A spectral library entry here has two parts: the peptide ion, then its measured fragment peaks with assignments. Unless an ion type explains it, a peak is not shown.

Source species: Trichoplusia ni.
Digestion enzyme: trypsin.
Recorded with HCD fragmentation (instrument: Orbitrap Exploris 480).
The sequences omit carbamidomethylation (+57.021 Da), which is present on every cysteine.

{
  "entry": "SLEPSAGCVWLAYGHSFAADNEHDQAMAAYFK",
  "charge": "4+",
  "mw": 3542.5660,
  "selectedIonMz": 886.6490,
  "peaks": [[120.081, 7, "Imm-F"], [129.102, 15, "y1-H2O"], [136.076, 11, "Imm-Y"], [147.113, 17, "y1"], [157.097, 9, "int. PS-CO"], [173.128, 100, "a2"], [185.092, 11, "int. PS"], [201.123, 56, "b2"], [294.181, 15, "y2"], [457.244, 9, "y3"], [473.182, 6, "int. PSAGC"], [572.251, 8, "int. PSAGCV"], [599.318, 7, "y5"], [712.819, 7, "y12^2+"], [730.355, 5, "y6"], [758.333, 7, "y20^3+"], [841.367, 6, "y15^2+"], [929.455, 8, "y8"], [958.418, 10, "y17^2+"], [1026.954, 8, "y18^2+"], [1055.457, 14, "y19^2+"], [1072.142, 8, "y29^3+"], [1136.987, 8, "y20^2+"], [1137.488, 14, "y20^2+ M+1"], [1172.507, 17, "y21^2+"], [1229.045, 12, "y22^2+"], [1322.088, 13, "y23^2+"]]
}
Posterior probability: 99%